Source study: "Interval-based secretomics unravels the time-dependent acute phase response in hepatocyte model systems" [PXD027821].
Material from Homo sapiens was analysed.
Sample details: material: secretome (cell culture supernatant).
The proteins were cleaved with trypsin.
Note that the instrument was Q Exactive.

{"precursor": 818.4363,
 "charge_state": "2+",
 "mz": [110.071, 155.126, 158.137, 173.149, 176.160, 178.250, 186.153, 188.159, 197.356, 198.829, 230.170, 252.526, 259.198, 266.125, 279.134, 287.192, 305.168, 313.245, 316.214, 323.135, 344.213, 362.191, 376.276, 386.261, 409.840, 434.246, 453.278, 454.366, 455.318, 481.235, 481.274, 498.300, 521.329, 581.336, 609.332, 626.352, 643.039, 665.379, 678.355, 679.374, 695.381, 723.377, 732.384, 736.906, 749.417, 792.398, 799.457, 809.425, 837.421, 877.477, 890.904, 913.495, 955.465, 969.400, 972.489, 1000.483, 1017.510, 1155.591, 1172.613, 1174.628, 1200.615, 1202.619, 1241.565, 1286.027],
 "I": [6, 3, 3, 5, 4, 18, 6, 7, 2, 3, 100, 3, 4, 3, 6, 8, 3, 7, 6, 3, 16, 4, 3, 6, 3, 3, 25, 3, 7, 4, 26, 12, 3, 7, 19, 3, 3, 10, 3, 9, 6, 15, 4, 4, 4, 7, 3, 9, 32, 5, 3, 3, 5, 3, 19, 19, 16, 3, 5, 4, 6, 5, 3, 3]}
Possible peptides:
* (tmt)-GGHQNNYK(tmt)PY | near certain, 99%
Modified residues: a TMT 6/10/11-plex tag on the N-terminus and a TMT 6/10/11-plex tag on K8
Calculated mass: 1634.8571 Da
Precursor mass error: +0.6 ppm
Taxon: Homo sapiens
Stretches of unproven order: P9-Y10
Peak annotations: 110.071 imm(H), 230.170 whole tag, 259.198 a1, 279.134 y2, 287.192 b1, 344.213 b2, 362.191 b5 2+, 453.278 a3, 481.274 b3, 581.336 a4, 609.332 b4, 679.374 b8 2+, 695.381 a5, 723.377 b5, 749.417 int(NNYK(tmt)), 799.457 y4, 809.425 precursor-H2O 2+, 837.421 b6, 913.495 y5, 972.489 a7, 1000.483 b7